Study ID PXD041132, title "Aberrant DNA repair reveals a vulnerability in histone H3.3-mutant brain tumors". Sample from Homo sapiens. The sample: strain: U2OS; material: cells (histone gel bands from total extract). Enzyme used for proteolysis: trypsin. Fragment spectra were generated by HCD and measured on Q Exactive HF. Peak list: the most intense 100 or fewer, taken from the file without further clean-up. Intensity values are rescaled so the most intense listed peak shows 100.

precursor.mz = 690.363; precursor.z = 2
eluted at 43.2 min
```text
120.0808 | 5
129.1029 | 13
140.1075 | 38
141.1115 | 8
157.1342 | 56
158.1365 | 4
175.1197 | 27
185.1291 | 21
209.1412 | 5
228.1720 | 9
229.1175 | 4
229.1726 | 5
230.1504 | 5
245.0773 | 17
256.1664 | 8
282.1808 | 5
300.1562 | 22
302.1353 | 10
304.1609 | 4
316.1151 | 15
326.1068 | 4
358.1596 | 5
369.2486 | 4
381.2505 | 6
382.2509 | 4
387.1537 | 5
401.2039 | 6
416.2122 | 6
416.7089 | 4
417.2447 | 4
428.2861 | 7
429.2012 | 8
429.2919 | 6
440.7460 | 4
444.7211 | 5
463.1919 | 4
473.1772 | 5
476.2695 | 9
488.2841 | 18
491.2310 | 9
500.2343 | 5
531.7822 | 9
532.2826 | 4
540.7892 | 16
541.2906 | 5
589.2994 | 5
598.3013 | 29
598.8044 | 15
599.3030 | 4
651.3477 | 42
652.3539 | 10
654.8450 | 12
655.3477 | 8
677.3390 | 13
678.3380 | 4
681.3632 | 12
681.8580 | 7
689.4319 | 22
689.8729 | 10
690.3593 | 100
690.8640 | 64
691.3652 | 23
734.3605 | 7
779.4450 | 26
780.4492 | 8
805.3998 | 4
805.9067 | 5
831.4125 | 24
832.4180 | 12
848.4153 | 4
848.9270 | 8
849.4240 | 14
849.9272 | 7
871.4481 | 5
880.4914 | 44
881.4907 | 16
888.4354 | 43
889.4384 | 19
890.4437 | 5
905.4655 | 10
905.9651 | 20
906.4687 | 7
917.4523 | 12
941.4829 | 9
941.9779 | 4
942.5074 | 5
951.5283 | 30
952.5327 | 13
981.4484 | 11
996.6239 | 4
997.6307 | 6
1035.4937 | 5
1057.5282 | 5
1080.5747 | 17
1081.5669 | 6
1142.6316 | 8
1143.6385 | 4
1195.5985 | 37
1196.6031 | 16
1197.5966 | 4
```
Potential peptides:
#1 ALDEATKYALER (prob. 99%)
Modifications: none
Molecular formula: C60H98N16O21
Monoisotopic mass: 1378.7092 Da
Intensity explained: 62%
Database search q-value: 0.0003
Source protein: Medium-chain specific acyl-CoA dehydrogenase, mitochondrial (ACADM, P11310)
Annotated peaks: {"175.12": "y1 +R", "304.16": "y2 +E", "417.24": "y3 +L", "488.28": "y4 +A", "651.35": "y5 +Y", "779.45": "y6 +K", "880.49": "y7 +T", "440.75": "y7^2", "951.53": "y8 +A", "476.27": "y8^2", "1080.57": "y9 +E", "540.79": "y9^2", "1195.60": "y10 +D", "598.30": "y10^2", "654.85": "y11^2 +L", "185.13": "b2 +AL", "300.16": "b3 +D", "429.20": "b4 +E", "500.23": "b5 +A", "531.78": "y9-H2O^2", "589.30": "y10-H2O^2", "157.13": "a2", "401.20": "a4", "681.36": "precursor-H2O^2", "690.36": "precursor^2", "229.12": "internal LD", "230.15": "internal TK", "245.08": "internal DE", "302.14": "internal EAT", "316.12": "internal DEA", "358.16": "internal LDE", "158.14": "a2+i", "532.28": "y9-H2O^2+i", "541.29": "y9^2+i", "598.80": "y10^2+i", "599.30": "y10^2+2i", "652.35": "y5+i", "655.35": "y11^2+i", "690.86": "precursor^2+i", "691.37": "precursor^2+2i", "780.45": "y6+i", "881.49": "y7+i", "952.53": "y8+i", "1196.60": "y10+i", "1197.60": "y10+2i"}